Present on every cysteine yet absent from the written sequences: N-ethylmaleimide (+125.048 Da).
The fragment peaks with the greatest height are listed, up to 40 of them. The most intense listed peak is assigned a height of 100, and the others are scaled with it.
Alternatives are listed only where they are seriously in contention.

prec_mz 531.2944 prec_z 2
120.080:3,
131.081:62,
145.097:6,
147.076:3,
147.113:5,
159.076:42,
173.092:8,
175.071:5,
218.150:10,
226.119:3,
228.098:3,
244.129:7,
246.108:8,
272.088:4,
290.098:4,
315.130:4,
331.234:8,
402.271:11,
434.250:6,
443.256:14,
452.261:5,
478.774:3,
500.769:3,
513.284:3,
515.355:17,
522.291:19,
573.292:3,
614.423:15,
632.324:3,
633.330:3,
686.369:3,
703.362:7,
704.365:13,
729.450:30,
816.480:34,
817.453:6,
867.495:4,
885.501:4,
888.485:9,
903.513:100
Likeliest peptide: SASSDVLALAK, confident
Modifications: none; Elemental formula: C45H80N12O17; Monoisotopic mass: 1060.5764 Da; Precursor error: -2.1 ppm; Bond coverage: 9 of 10; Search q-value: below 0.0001; Order taken from the database: S1-A2
Interpreted peaks: 903.513 = y9, 131.081 = a2, 159.076 = b2, 816.480 = y8, 729.450 = y7, 522.291 = prec-H2O++, 515.355 = y5, 614.423 = y6, 443.256 = y9-H2O++, 402.271 = y4, 218.150 = y2, 331.234 = y3, 246.108 = b3, 452.261 = y9++, 147.113 = y1, 175.071 = int(SS), 290.098 = int(SSD), 315.130 = b4-H2O, 885.501 = y9-H2O, 272.088 = int(SSD-H2O), 147.076 = int(SS-CO), 478.774 = y10-H2O++, 228.098 = b3-H2O

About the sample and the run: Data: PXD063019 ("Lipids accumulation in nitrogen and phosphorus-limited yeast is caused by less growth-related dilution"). Species listed for the study: Yarrowia lipolytica and Rhodotorula toruloides. The protease used was trypsin. The method of fragmentation was HCD.